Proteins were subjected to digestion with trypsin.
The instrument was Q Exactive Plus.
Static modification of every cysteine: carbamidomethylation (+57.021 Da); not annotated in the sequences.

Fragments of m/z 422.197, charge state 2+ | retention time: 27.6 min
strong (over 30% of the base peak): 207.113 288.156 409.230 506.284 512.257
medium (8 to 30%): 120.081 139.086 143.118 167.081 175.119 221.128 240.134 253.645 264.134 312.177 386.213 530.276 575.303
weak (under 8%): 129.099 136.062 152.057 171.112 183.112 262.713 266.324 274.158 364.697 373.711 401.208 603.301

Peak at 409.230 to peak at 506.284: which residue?
The residue mass of proline (P) is 97.053, which matches the gap of 97.054.

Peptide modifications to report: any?
Yes, it is modified: phosphorylation on S3.

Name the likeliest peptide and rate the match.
{"GIS(ph)PPHR": 0.99}

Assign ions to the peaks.
a2 143.118
b2 171.112
y1 175.119
b3-H3PO4 240.134
y4^2 253.645
y5-H3PO4^2 288.156
y2 312.177
y3 409.230
y4 506.284
y5-H3PO4 575.303

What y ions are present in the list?
y1, y2, y3 and y4.

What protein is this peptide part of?
Isoform PML-2 of Protein PML (PML, P29590-8), residues 718 to 724; it is shared, with other genes numbering 1.

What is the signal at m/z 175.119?
The peak at m/z 175.119 comes from y1, that is, the last residue (R), charge 1+.